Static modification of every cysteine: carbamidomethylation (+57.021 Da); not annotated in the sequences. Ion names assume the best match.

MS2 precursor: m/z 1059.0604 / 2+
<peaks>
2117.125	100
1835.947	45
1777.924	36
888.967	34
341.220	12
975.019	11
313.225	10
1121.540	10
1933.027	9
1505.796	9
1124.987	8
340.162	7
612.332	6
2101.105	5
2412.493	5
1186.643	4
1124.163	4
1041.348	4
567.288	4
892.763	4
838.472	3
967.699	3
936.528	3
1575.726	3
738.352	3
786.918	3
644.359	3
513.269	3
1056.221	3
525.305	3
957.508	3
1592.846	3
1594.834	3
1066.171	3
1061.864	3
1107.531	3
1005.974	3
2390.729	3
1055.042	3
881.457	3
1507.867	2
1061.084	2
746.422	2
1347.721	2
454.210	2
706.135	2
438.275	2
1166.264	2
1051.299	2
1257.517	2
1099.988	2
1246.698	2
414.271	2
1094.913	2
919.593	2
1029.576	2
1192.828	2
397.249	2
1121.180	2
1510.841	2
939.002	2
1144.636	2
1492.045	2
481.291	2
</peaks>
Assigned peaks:
* 2117.125 = precursor
* 888.967 = y15++
* 341.220 = b4
* 313.225 = a4
* 1933.027 = y17
* 1505.796 = y12
* 612.332 = b7
* 525.305 = b6
* 1592.846 = y13
* 438.275 = b5
* 1144.636 = y9
Proposed peptides: {"ALGVPSSPYTWLTVEVLER": 0.90}
PTMs: none; Molecular formula: C98H153N23O29; Error: -6.7 ppm; Intensity explained: 44%; Bond coverage: 6 of 18; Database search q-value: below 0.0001; Protein's organism: Homo sapiens

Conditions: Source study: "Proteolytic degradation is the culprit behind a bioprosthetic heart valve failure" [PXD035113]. The origin of the sample is Homo sapiens. The proteins had been digested by trypsin. Spectra from maXis.